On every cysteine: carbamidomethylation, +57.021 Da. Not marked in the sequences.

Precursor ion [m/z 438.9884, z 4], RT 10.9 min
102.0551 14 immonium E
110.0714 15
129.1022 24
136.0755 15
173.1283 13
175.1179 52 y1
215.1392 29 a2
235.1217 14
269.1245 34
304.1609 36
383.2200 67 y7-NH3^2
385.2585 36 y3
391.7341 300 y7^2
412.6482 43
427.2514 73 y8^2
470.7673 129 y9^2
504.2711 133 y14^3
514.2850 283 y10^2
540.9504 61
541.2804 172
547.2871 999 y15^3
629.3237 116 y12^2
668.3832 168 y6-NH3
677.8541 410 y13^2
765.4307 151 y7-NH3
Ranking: {"IERPTESSAPSGRPLR": "confident, 99%"}
Mods: none | Elemental formula: C73H125N25O25 | Calculated mass: 1751.9278 Da | Error: -1.9 ppm | Matched intensity: 87% | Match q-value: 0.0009 | Protein match: Alfin N-terminal domain-containing protein (PPAR00522_LOCUS1895, A0A7S0YAB0) | Residues: 158-173 | Order not shown by the fragments: T5-E6, P10-R13, P14-L15

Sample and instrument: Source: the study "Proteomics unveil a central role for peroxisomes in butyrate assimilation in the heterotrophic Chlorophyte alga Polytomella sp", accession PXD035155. Organism: Polytomella sp. SAG 198.80. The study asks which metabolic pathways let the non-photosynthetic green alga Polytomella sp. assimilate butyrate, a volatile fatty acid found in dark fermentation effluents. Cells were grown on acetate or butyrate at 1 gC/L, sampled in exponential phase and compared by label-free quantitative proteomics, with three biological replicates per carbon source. Conditions of this sample: strain: SAG 198.80; material: cells; medium: HAP medium with acetate (1 gC/L); time: exponential growth phase. Protease for the digest: trypsin. MS used: Q Exactive HF.